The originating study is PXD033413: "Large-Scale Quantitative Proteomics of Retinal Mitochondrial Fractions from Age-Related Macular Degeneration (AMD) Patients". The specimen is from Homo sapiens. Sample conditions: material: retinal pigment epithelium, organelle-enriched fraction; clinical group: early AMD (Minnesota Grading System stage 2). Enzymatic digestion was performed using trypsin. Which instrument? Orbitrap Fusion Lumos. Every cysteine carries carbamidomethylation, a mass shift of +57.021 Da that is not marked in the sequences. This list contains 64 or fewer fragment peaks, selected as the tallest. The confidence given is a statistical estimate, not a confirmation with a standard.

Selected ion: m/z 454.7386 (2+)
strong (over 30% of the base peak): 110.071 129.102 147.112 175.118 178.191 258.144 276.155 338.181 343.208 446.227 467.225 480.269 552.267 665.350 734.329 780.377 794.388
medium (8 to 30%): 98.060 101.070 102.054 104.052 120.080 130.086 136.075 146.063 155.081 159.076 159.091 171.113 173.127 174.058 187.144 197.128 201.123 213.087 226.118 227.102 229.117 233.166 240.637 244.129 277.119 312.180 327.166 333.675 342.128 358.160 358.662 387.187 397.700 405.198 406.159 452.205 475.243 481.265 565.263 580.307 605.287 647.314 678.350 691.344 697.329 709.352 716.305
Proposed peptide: KDLFEEK (toss-up, 50%); or KDIFEEK (toss-up, 50%)
Labelled peaks for the first candidate:
102.054	imm E
120.080	imm F
129.102	y1-H2O+
130.086	y1-NH3+
147.112	y1+
226.118	b2-H2O+
227.102	b2-NH3+
244.129	b2+
258.144	y2-H2O+
276.155	y2+
387.187	y3-H2O+
405.198	y3+
406.159	FEE internal
446.227	precursor-NH3++
552.267	y4+
665.350	y5+
780.377	y6+